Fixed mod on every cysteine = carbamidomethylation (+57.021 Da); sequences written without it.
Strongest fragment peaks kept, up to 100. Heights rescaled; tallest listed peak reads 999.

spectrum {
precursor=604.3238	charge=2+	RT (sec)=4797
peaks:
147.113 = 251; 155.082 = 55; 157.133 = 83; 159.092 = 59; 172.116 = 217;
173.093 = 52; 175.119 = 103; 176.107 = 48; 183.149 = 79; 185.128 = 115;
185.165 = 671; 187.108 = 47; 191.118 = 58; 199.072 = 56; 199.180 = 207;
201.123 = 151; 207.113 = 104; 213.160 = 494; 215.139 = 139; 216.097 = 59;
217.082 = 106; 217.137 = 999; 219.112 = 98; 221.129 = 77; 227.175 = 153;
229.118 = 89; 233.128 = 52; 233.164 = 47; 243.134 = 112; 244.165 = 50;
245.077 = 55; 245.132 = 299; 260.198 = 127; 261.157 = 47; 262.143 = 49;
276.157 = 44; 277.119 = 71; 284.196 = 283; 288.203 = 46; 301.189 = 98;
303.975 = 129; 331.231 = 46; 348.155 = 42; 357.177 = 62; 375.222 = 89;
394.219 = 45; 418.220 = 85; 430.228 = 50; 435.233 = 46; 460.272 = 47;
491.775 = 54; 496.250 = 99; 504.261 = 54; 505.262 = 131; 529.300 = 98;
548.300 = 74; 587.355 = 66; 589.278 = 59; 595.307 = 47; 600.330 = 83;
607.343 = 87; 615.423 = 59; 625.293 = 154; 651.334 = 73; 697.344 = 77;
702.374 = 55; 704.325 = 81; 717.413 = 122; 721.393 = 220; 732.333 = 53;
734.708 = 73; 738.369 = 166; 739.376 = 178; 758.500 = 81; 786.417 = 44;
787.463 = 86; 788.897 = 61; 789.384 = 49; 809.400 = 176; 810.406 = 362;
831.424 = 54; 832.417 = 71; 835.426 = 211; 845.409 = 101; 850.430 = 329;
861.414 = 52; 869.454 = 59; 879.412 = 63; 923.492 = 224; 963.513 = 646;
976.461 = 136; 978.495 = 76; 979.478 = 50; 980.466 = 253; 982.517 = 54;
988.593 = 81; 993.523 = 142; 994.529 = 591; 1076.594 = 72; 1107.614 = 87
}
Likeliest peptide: MIIENFEALK, 99%
Formula: C55H90N12O16S; Monoisotopic mass: 1206.6318 Da; Explained intensity: 25%; Backbone bonds with an ion: 9 of 9; Taxon: Bos taurus; Neutral mass: 1206.633 Da; Order not shown by the fragments: none
Ion assignments: {"y1": 147.113, "y2": 260.198, "y3": 331.231, "y4": 460.272, "y5": 607.343, "y6": 721.393, "y7": 850.430, "y8": 963.513, "y9": 1076.594, "b2": 245.132, "y7-H2O": 832.417, "a2": 217.137, "int FEA": 348.155, "int IEN": 357.177}
Likely interfering peptide: VLALASFEVEK [z=2] - b2 213.160, y2 276.157, b3 284.196, y3 375.222, y5 651.334, y6 738.369, y7 809.400, y9 993.523

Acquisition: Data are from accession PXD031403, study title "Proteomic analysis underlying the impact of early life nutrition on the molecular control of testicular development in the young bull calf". Species of origin: Bos taurus. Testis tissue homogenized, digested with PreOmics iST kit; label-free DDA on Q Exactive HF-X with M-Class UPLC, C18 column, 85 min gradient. Sample conditions: material: testes parenchyma. The digestion used trypsin. The method of fragmentation was HCD.